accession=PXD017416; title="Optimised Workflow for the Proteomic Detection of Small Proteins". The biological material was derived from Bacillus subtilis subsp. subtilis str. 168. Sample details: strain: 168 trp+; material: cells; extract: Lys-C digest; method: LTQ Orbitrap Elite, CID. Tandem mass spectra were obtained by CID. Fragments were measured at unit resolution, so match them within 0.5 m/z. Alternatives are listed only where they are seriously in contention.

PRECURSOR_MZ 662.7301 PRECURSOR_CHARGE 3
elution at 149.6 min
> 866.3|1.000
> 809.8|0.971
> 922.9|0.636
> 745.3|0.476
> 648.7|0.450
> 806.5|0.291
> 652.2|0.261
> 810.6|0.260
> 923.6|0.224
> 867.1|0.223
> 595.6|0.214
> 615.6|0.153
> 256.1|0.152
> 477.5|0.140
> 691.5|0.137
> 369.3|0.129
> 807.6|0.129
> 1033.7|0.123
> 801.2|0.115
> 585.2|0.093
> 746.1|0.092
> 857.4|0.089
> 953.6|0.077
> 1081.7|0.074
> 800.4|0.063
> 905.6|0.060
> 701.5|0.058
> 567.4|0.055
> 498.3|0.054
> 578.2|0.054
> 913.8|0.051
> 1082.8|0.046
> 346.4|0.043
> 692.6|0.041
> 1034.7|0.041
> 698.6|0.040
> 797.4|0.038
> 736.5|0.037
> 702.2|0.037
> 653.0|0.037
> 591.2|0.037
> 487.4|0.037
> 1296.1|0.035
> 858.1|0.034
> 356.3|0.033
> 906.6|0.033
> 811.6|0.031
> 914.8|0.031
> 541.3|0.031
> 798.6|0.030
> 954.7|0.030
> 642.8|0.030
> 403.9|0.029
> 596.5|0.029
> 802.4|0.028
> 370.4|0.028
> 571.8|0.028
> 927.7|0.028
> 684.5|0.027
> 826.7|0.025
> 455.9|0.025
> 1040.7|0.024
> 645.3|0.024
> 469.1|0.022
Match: (+43.01)-VLLESVLRQVDGFVIKK (strong)
Chemical formula: C91H156N24O25; Intensity explained: 76%; Bonds covered: 12 of 16; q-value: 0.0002; Precursor neutral mass: 1985.168 Da; Residues the ladder does not order: G12-F13, V14-K17
Peak annotations: 256.1: b2, 346.4: y6 2+, 369.3: b3, 403.9: y7 2+, 477.5: b8 2+, 487.4: y4, 498.3: b4, 541.3: b9 2+, 567.4: b5-H2O, 595.6: y10 2+, 615.6: y16 3+, 648.7: b11 2+, 652.2: y11 2+, 684.5: b6, 691.5: y6, 692.6: y6 13C, 701.5: y12 2+, 745.3: y13 2+, 797.4: b7, 806.5: y7, 807.6: y7 13C, 809.8: y14 2+, 866.3: y15 2+, 905.6: y8, 906.6: y8 13C, 922.9: y16 2+, 953.6: b8, 954.7: b8 13C, 1033.7: y9, 1034.7: y9 13C, 1081.7: b9, 1082.8: b9 13C